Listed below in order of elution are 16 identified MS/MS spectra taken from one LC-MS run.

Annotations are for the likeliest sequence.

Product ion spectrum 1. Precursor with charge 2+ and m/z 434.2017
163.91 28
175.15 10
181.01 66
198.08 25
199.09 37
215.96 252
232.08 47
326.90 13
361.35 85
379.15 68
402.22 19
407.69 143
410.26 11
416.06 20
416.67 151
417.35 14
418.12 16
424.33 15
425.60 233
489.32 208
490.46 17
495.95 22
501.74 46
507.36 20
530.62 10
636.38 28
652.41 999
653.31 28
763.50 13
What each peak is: 198.08 = b2-H2O; 199.09 = b2-NH3; 215.96 = b2; 232.08 = y2; 361.35 = y3; 379.15 = b3; 425.60 = parent-H2O++; 489.32 = y4; 490.46 = y4 isotope; 507.36 = b4; 636.38 = b5; 652.41 = y5; 653.31 = y5 isotope
Call: SQYQEGR [0.99]
Calculated monoisotopic mass: 866.3882 Da
Error: +0.7 ppm
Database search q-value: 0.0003
Order taken from the database: S1-Q2, G6-R7

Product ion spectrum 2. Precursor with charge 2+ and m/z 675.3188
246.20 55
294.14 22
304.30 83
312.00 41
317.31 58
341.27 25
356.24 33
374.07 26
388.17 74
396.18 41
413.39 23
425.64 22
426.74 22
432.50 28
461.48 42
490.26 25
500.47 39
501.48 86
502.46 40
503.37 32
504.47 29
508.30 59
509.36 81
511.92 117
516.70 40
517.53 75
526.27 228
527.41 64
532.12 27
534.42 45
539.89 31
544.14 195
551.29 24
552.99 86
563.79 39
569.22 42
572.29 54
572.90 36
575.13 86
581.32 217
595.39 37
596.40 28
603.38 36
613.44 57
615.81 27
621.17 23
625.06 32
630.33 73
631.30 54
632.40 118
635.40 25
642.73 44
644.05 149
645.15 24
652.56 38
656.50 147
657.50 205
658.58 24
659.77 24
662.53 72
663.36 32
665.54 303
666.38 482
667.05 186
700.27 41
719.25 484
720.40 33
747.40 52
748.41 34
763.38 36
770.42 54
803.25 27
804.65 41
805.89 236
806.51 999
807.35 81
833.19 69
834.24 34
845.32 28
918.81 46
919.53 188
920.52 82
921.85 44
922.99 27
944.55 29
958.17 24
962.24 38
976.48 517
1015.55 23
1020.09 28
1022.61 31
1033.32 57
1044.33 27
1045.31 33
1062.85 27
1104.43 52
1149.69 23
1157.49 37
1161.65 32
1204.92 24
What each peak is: 317.31 = y3; 356.24 = b4-H2O; 374.07 = b4; 388.17 = y4; 526.27 = b6-H2O; 544.14 = b6; 552.99 = y11++; 581.32 = y12++; 632.40 = y6; 666.38 = parent-H2O++; 700.27 = b8-H2O; 719.25 = y7; 720.40 = y7 isotope; 806.51 = y8; 807.35 = y8 isotope; 919.53 = y9; 920.52 = y9 isotope; 976.48 = y10; 1033.32 = b11; 1157.49 = b13-H2O; 1161.65 = y12
Call: TSGQGLSSDEAAAR [0.99]
Calculated monoisotopic mass: 1348.6219 Da
Error: +0.9 ppm
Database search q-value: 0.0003
Order taken from the database: T1-S2, D9-E10, A12-R14

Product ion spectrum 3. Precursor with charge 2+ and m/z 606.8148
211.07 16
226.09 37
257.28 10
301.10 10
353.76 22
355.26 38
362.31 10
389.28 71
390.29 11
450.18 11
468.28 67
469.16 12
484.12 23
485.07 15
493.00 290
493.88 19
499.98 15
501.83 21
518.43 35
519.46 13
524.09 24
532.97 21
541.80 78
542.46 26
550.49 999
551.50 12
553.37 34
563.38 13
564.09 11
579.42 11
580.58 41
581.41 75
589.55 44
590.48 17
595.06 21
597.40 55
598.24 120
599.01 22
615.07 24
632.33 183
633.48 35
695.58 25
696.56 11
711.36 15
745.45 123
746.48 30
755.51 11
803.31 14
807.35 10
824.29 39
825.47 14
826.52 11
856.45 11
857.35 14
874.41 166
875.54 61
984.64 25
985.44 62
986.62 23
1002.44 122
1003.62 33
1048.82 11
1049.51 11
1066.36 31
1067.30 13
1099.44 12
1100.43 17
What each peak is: 389.28 = y3; 390.29 = y3 isotope; 468.28 = b4; 469.16 = b4 isotope; 493.00 = y8-H2O++; 501.83 = y8++; 518.43 = y4; 519.46 = y4 isotope; 550.49 = y9++; 553.37 = a5; 581.41 = b5; 632.33 = y5; 633.48 = y5 isotope; 745.45 = y6; 746.48 = y6 isotope; 874.41 = y7; 875.54 = y7 isotope; 984.64 = y8-H2O; 985.44 = y8-NH3; 986.62 = y8-NH3 isotope; 1002.44 = y8; 1003.62 = y8 isotope
Call: LPQEINENQK [0.99]
Calculated monoisotopic mass: 1211.6146 Da
Error: +0.4 ppm
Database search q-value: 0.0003
Order taken from the database: N8-K10

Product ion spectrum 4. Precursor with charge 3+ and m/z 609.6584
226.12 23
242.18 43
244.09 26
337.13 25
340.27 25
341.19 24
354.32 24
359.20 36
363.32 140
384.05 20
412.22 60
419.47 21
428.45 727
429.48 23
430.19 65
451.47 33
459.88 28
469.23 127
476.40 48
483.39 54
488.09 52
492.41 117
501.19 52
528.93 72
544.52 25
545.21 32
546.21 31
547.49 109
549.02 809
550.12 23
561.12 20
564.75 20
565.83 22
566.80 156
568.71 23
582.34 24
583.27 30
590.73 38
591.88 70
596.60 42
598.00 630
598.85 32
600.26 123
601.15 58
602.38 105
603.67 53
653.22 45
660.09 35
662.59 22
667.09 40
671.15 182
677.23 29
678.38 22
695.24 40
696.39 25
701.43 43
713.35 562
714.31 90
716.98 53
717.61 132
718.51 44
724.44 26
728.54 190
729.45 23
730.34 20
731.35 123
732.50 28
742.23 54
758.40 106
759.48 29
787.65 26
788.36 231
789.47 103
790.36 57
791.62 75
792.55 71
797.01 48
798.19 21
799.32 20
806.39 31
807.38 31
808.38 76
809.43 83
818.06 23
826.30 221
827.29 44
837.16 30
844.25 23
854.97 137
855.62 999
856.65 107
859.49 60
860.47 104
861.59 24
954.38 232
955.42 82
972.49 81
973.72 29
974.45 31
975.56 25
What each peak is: 428.45 = y8++; 469.23 = b4-H2O; 492.41 = y9++; 549.02 = y10++; 566.80 = y15+++; 602.38 = y5; 671.15 = y12++; 701.43 = y6; 713.35 = b6-H2O; 728.54 = y13++; 731.35 = b6; 732.50 = b6 isotope; 758.40 = y7; 759.48 = y7 isotope; 826.30 = b7-H2O; 827.29 = b7-H2O isotope; 855.62 = y8; 856.65 = y8 isotope; 972.49 = b8
Call: ENKDEDLKPGVNTLVR [0.99]
Calculated monoisotopic mass: 1825.9534 Da
Error: -0.0 ppm
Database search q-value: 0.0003
Order taken from the database: N2-K3, E5-D6, N12-R16

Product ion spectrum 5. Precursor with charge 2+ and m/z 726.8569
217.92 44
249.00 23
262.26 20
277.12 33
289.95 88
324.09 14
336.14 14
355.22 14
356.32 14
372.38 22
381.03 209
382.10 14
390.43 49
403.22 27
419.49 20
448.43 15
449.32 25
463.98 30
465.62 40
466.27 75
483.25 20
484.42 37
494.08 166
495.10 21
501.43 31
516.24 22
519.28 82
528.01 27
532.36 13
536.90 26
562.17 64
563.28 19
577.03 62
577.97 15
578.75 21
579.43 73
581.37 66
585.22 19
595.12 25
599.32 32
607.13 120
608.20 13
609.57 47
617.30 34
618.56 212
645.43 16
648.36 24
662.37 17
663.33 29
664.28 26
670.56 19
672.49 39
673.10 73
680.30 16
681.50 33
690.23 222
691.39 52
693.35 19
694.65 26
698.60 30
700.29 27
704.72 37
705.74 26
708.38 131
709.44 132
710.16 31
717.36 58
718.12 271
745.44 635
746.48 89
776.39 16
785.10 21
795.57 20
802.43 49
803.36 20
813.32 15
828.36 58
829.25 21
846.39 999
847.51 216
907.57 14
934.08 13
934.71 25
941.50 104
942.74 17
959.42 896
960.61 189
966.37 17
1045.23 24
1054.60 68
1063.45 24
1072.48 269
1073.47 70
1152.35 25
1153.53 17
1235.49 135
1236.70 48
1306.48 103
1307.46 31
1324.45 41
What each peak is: 217.92 = b2; 381.03 = b3; 382.10 = b3 isotope; 466.27 = a4; 494.08 = b4; 495.10 = b4 isotope; 519.28 = y4; 607.13 = b5; 608.20 = b5 isotope; 618.56 = y10++; 648.36 = y5; 690.23 = b6-H2O; 691.39 = b6-H2O isotope; 708.38 = b6; 745.44 = y6; 746.48 = y6 isotope; 828.36 = y7-H2O; 846.39 = y7; 847.51 = y7 isotope; 941.50 = y8-H2O; 959.42 = y8; 960.61 = y8 isotope; 1045.23 = b9-H2O; 1054.60 = y9-H2O; 1063.45 = b9; 1072.48 = y9; 1073.47 = y9 isotope; 1235.49 = y10; 1306.48 = b11; 1307.46 = b11 isotope
Call: GC[+57.0215]YILTPEEKDK [0.99]
Calculated monoisotopic mass: 1451.6966 Da
Error: +1.8 ppm
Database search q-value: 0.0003
Order taken from the database: G1-C2, K10-D11

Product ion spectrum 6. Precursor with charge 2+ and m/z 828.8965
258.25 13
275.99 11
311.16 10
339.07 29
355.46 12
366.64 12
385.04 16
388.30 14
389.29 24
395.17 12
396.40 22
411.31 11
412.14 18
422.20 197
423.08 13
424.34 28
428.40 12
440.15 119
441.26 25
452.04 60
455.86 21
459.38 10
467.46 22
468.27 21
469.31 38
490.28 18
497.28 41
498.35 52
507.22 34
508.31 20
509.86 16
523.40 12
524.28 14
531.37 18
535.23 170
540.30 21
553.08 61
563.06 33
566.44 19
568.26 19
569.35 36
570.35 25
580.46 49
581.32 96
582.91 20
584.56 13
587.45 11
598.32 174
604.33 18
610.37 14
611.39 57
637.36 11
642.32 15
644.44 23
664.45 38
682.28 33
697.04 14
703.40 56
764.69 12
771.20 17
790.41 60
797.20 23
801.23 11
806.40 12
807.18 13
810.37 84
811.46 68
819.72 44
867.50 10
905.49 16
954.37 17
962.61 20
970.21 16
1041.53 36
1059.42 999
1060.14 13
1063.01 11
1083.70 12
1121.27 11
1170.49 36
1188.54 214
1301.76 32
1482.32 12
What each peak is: 339.07 = b4-NH3; 469.31 = b5; 580.46 = b6-H2O; 581.32 = b6-NH3; 598.32 = b6; 703.40 = y6; 790.41 = y7; 1041.53 = y10-H2O; 1059.42 = y10; 1170.49 = y11-H2O; 1188.54 = y11; 1301.76 = y12
Call: GANLLEPGDSPSENTR [0.99]
Calculated monoisotopic mass: 1655.7751 Da
Error: +2.0 ppm
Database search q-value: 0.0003
Order taken from the database: G1-L4, P7-D9, P11-R16

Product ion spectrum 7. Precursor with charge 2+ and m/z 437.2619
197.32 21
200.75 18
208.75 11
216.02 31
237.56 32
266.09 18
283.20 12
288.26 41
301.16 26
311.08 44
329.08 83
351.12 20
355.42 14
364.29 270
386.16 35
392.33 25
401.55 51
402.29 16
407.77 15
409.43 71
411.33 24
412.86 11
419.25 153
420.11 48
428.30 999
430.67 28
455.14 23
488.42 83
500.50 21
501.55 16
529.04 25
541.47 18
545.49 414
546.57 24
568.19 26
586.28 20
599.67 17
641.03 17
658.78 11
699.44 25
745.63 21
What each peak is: 216.02 = b3; 288.26 = y2; 311.08 = b4-H2O; 329.08 = b4; 364.29 = y7-H2O++; 386.16 = b5; 428.30 = parent-H2O++; 455.14 = b6-H2O; 488.42 = y4; 545.49 = y5; 546.57 = y5 isotope; 586.28 = b7; 699.44 = b8; 745.63 = y7
Call: AGSLGSLIR [0.99]
Calculated monoisotopic mass: 872.5080 Da
Error: +1.5 ppm
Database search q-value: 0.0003
Order taken from the database: A1-G2, S6-L7

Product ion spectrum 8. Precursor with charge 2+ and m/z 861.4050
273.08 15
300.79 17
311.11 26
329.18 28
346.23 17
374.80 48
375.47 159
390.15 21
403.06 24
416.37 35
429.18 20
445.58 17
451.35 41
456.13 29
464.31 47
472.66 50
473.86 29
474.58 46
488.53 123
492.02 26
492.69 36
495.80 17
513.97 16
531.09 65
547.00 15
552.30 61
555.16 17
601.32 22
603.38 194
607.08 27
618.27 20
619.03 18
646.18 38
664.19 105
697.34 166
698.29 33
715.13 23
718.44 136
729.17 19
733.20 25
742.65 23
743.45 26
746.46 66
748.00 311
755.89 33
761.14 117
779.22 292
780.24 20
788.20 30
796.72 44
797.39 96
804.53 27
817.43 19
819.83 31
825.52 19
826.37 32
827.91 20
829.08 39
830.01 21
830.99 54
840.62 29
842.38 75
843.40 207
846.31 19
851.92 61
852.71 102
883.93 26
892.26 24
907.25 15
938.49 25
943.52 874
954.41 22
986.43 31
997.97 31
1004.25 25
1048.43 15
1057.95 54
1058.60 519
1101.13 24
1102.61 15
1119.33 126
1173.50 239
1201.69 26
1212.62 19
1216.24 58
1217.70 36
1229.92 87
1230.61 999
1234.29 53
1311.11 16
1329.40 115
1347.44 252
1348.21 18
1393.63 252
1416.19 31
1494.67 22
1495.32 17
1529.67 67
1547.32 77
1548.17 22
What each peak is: 311.11 = b4-H2O; 329.18 = b4; 375.47 = y3; 464.31 = a5; 488.53 = y4; 603.38 = y5; 646.18 = b7-H2O; 664.19 = b7; 697.34 = y12++; 718.44 = y6; 748.00 = y13++; 761.14 = b8-H2O; 779.22 = b8; 780.24 = b8 isotope; 797.39 = y14++; 852.71 = parent-H2O++; 943.52 = y8; 986.43 = b10-H2O; 1058.60 = y9; 1119.33 = b11; 1173.50 = y10; 1230.61 = y11; 1329.40 = b13-H2O; 1347.44 = b13; 1393.63 = y12; 1494.67 = y13; 1529.67 = b15-H2O
Call: AGVTYGDDPQDDISIR [0.99]
Calculated monoisotopic mass: 1720.7904 Da
Error: +2.9 ppm
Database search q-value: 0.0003
Order taken from the database: A1-G2, P9-Q10, S14-R16

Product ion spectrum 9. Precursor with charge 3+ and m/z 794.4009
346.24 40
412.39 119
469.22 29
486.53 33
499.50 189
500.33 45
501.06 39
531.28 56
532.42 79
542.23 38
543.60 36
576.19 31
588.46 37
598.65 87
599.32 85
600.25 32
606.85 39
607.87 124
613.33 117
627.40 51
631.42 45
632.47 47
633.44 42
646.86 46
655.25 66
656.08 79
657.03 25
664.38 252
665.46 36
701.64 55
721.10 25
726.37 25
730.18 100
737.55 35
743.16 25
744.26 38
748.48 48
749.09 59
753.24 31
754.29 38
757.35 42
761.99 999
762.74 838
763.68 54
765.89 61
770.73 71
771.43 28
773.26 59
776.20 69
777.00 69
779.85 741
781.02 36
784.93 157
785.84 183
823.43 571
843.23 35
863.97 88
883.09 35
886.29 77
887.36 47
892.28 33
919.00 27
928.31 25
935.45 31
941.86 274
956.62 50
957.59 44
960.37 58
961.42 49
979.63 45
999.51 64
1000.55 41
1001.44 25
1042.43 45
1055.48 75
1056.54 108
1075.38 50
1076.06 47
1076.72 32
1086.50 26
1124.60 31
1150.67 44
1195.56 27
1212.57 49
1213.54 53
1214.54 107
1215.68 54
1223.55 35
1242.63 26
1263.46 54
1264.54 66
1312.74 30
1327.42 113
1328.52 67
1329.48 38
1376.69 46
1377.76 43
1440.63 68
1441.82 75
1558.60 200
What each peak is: 412.39 = y9++; 499.50 = y5; 500.33 = y5 isotope; 598.65 = y6; 726.37 = y8; 730.18 = b16++; 779.85 = b17++; 823.43 = y9; 863.97 = b19++; 941.86 = b21++; 956.62 = y20++; 979.63 = y11; 1042.43 = b12; 1558.60 = b17
Call: GAGVQGSQNGSVSC[+57.0215]IGVPAGVPGGIR [0.90]
Calculated monoisotopic mass: 2380.1917 Da
Error: -4.6 ppm
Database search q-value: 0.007
Order taken from the database: G1-G6, S7-V12, S13-I15, P22-R26

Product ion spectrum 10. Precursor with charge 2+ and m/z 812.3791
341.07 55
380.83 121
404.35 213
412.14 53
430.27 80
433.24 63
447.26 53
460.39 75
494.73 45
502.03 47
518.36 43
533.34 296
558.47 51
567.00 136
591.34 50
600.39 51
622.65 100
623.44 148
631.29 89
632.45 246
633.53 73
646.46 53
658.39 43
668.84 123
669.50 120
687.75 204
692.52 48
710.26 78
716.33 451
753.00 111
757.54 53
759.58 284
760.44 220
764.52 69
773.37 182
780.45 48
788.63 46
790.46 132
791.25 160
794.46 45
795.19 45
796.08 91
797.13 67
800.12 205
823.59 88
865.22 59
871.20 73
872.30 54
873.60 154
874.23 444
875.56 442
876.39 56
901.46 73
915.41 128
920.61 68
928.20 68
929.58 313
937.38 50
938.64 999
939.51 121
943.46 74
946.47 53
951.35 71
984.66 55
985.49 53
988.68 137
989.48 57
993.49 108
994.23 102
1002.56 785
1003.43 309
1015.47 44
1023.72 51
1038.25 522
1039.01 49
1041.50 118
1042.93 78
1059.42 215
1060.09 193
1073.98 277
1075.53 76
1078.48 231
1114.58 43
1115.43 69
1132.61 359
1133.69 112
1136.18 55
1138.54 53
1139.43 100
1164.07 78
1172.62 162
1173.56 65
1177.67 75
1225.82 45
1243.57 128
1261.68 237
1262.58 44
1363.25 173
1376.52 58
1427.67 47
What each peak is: 447.26 = b3; 460.39 = y4; 518.36 = a4; 623.44 = y5; 915.41 = y7; 1078.48 = y8; 1177.67 = y9; 1243.57 = b9-H2O; 1261.68 = b9; 1262.58 = b9 isotope; 1376.52 = b10
Call: IM[+15.9949]WVYYEYPDTK [0.90]
Calculated monoisotopic mass: 1622.7327 Da
Error: +6.7 ppm
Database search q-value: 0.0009
Order taken from the database: I1-W3, Y6-E7, T11-K12

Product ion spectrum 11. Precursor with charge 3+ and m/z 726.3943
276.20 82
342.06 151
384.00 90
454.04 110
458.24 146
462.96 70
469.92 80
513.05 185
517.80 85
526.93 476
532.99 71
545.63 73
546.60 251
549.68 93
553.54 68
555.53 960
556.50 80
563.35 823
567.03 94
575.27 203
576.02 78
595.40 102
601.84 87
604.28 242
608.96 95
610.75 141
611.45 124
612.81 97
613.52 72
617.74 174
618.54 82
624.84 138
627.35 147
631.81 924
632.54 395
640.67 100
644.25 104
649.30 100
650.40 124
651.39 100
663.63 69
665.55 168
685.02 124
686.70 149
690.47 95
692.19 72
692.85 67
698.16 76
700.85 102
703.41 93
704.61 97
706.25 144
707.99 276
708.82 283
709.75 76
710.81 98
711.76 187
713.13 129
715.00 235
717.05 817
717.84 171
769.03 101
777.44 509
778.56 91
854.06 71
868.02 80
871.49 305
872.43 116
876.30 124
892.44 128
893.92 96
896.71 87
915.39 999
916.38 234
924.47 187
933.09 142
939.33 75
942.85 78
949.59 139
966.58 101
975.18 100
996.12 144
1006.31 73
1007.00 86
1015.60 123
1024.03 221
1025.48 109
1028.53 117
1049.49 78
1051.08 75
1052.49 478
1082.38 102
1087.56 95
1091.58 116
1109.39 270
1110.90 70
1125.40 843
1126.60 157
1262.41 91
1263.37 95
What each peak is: 276.20 = y2 or b5++; 462.96 = b8++; 526.93 = b9++; 563.35 = y10++; 575.27 = y5; 627.35 = y11++; 631.81 = b11++; 700.85 = y12++; 703.41 = y6; 777.44 = b7; 778.56 = b7 isotope; 915.39 = y8; 916.38 = y8 isotope; 924.47 = b8; 1028.53 = y9; 1052.49 = b9; 1125.40 = y10; 1126.60 = y10 isotope
Call: NIHSVLIFQPLPDQIDAEK [0.99]
Calculated monoisotopic mass: 2176.1528 Da
Error: +3.8 ppm
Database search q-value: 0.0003
Order taken from the database: N1-I7, P12-D13, I15-K19

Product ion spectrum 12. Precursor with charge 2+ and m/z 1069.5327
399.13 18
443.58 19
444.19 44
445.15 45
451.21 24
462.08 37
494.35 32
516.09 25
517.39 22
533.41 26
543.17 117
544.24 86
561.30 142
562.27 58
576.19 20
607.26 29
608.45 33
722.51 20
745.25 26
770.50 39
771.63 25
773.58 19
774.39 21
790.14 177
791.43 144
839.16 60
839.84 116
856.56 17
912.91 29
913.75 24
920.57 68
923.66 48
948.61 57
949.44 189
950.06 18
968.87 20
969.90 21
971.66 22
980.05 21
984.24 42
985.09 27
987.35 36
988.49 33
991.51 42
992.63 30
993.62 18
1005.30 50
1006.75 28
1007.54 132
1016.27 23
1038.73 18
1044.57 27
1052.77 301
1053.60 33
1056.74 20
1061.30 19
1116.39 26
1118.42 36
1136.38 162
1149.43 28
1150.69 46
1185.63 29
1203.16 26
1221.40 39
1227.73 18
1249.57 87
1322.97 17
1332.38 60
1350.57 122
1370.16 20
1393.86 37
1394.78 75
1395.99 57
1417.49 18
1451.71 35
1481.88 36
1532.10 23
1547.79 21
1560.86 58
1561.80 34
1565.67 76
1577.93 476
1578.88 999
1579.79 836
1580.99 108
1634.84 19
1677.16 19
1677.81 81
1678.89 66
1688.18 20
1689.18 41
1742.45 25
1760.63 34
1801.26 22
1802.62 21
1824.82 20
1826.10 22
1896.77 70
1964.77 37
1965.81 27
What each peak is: 444.19 = b5-H2O; 451.21 = y3; 462.08 = b5; 543.17 = b6-H2O; 561.30 = b6; 562.27 = b6 isotope; 607.26 = y5; 745.25 = b8; 839.16 = y16++; 991.51 = y9; 992.63 = y9 isotope; 1149.43 = y11; 1393.86 = y13; 1577.93 = y15
Call: TAAAFVPSPFASGPDDGVLYR [0.90]
Calculated monoisotopic mass: 2137.0480 Da
Error: +1.3 ppm
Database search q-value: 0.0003
Order taken from the database: T1-F5, P7-S8, P9-F10, A11-S12, G13-D16, G17-V18, L19-R21

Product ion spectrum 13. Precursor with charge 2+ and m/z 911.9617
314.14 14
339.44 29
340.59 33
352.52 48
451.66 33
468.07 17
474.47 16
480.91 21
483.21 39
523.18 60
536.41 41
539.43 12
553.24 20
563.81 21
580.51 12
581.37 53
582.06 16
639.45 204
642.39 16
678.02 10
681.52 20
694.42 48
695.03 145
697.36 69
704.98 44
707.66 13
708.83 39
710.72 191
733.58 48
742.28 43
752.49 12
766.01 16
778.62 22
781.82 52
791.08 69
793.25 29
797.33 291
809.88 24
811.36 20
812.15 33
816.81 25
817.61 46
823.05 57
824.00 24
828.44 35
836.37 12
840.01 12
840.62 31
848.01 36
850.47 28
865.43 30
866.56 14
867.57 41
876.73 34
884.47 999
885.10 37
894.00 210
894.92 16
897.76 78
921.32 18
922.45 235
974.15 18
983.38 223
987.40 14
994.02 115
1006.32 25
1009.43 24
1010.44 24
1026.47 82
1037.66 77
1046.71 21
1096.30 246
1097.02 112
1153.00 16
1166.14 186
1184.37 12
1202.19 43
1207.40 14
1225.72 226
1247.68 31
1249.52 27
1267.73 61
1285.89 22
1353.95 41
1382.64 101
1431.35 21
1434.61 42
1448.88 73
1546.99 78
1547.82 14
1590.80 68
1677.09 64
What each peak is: 339.44 = b3-H2O; 581.37 = b5-NH3; 639.45 = y5; 710.72 = y6 or b6-NH3; 791.08 = y14++; 797.33 = y7; 840.62 = b7; 867.57 = y8-NH3; 884.47 = y8; 922.45 = b8-NH3; 983.38 = y9; 1026.47 = b9; 1225.72 = y11; 1267.73 = b12-H2O; 1285.89 = b12; 1382.64 = b13-H2O; 1448.88 = y13-H2O
Call: LENLQELVSSATDFEK [0.99]
Calculated monoisotopic mass: 1821.8996 Da
Error: +5.1 ppm
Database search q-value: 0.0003
Order taken from the database: L1-E2, N3-Q5, E6-L7, S10-A11, D13-K16

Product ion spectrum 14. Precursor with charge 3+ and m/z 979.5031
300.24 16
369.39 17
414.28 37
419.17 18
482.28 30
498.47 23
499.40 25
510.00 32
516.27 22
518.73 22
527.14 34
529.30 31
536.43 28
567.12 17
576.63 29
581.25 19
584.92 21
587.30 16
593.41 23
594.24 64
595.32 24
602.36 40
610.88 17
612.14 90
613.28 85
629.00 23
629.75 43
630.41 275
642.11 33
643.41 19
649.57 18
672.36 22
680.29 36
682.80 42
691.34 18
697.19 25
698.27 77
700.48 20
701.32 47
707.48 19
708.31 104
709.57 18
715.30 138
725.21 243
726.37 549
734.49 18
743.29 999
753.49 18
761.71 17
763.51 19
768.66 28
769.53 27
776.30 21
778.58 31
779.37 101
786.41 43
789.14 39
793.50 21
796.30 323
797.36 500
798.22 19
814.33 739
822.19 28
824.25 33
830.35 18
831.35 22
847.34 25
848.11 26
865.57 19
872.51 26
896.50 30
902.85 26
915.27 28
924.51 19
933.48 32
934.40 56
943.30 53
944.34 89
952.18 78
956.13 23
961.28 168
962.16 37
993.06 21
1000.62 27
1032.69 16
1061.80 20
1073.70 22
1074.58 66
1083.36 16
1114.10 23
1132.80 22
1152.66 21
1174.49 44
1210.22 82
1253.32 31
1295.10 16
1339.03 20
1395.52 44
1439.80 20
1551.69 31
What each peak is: 516.27 = y4; 872.51 = y7; 934.40 = b9-H2O; 944.34 = y16++; 993.06 = y17++; 1074.58 = y18++; 1132.80 = y9; 1210.22 = y21++
Call: SLFAVAEAYPQLQANSNFLDLQQQLK [0.90]
Calculated monoisotopic mass: 2935.5080 Da
Error: -7.0 ppm
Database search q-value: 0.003
Order taken from the database: S1-V5, A6-A8, Q11-N17, F18-L19, D20-Q22, Q23-K26

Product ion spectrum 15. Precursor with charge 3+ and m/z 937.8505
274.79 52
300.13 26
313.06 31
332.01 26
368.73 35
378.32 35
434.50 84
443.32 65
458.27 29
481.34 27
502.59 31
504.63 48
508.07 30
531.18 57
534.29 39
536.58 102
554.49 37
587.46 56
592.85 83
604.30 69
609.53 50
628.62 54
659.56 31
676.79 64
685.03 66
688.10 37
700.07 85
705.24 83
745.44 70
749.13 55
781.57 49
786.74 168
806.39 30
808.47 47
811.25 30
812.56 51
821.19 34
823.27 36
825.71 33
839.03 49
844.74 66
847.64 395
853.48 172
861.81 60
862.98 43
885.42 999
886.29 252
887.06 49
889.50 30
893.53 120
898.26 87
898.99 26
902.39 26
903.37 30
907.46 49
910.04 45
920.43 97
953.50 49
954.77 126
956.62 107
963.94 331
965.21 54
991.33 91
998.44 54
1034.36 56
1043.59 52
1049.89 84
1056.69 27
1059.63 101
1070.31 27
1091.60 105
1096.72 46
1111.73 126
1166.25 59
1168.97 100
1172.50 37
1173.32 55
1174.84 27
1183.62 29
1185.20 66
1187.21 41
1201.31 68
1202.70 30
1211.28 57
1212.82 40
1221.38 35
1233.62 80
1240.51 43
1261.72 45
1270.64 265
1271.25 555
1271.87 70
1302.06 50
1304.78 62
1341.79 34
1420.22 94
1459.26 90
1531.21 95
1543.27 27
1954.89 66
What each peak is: 604.30 = y5; 786.74 = b14++; 847.64 = y22+++; 885.42 = y8; 886.29 = y8 isotope; 907.46 = b16++; 953.50 = b9-H2O; 963.94 = b17++; 998.44 = y9; 1111.73 = y10; 1270.64 = y22++; 1304.78 = b23++
Call: ASLPVYINIDEEKVEILPALDVWGK [0.99]
Calculated monoisotopic mass: 2810.5106 Da
Error: +6.8 ppm
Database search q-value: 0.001
Order taken from the database: A1-L3, P4-V14, P18-L20, D21-W23, G24-K25

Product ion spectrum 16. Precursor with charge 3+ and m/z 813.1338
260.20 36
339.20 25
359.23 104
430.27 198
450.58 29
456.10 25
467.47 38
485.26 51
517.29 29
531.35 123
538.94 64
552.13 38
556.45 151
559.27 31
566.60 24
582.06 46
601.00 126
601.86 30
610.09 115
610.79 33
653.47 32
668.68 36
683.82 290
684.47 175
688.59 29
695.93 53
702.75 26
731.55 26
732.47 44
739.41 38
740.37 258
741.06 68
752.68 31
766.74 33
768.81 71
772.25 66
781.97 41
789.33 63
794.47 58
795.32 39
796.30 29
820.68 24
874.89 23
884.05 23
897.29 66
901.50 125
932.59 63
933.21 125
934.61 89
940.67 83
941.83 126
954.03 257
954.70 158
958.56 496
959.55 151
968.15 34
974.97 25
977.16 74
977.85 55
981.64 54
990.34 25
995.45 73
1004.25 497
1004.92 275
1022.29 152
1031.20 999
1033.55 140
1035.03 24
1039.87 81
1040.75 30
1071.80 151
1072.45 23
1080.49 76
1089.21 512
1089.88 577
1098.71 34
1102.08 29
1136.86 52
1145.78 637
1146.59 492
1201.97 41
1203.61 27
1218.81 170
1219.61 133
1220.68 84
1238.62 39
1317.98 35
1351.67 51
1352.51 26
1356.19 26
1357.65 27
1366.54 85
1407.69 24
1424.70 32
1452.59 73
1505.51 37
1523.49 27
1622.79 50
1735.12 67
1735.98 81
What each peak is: 260.20 = y2; 339.20 = b4-NH3; 359.23 = y3; 430.27 = y4; 485.26 = b5; 531.35 = y5; 610.09 = y11++ or b13++; 653.47 = b7; 683.82 = b14++; 740.37 = b15++; 752.68 = y14++; 901.50 = y8; 934.61 = b10; 941.83 = y18++; 954.03 = b19++; 958.56 = y9; 959.55 = y9 isotope; 977.16 = y19++; 1004.25 = b20++; 1031.20 = b21-H2O++; 1033.55 = b11; 1039.87 = b21++; 1071.80 = y10; 1089.88 = b22++; 1098.71 = y21++; 1145.78 = b23++; 1218.81 = y11
Call: LGANEAPPAIVSVFLGEQLTAVLK [0.99]
Calculated monoisotopic mass: 2436.3628 Da
Error: +6.9 ppm
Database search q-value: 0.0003
Order taken from the database: L1-A3, N4-E5, P8-I10, S12-V13, E17-L19

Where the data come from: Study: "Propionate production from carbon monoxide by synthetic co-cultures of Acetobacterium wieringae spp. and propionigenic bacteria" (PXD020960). Species in the dataset: Acetobacterium wieringae and Anaerotignum neopropionicum DSM 3847. Cell pellets lysed in SDS buffer with sonication; 60 µg protein run shortly on SDS-PAGE, lane cut into four slices, reduced, alkylated, in-gel trypsin digested, C18 cleanup; nanoLC C18 reversed phase, LTQ-Orbitrap XL positive mode, data-dependent CID MS/MS, label-free quantitation. Conditions of this sample: strain: Acetobacterium wieringae strain JM + Anaerotignum neopropionicum DSM 3847; material: cell pellet; treatment: carbon monoxide with 20 mM acetate; medium: basal medium with 1 mM formate, 0.1 g/L yeast extract, 20 mM acetate, CO/N2/CO2 (50:30:20) headspace; time: day 4; extract: SDS lysate, in-gel trypsin digest; fraction: gel slice 1. Enzyme: trypsin. The peptide ions were fragmented by CID. MS2 resolution: low (0.5 m/z tolerance).